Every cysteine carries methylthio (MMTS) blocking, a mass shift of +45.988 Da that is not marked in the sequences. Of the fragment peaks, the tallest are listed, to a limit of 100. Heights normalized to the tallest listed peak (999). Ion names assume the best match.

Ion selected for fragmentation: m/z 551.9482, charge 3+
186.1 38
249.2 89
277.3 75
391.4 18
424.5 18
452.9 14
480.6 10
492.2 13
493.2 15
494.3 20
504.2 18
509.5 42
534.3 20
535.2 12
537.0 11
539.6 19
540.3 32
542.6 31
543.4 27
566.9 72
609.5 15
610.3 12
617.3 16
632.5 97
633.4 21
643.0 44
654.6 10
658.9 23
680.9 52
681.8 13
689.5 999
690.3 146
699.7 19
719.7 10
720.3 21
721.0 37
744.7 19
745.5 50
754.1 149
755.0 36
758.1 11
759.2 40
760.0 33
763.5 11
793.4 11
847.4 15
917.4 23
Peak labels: 509.5 = y9++, 632.5 = y11++ +MD, 689.5 = y12++ +N, 754.1 = y13++ +E, 277.3 = b2+ +FE, 249.2 = a2+
Sequences that fit: {"FENMDLSSILSNKR": 0.99}
Molecular formula: C70H116N20O24S

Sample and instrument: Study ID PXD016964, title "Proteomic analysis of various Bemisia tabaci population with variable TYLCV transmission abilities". The sample was sourced from Bemisia tabaci. Sample details: material: whole adult insects; medium: cotton seedlings. Cleavage enzyme: trypsin. Instrument = LTQ Orbitrap Velos. Fragment m/z values are accurate only to about 0.5.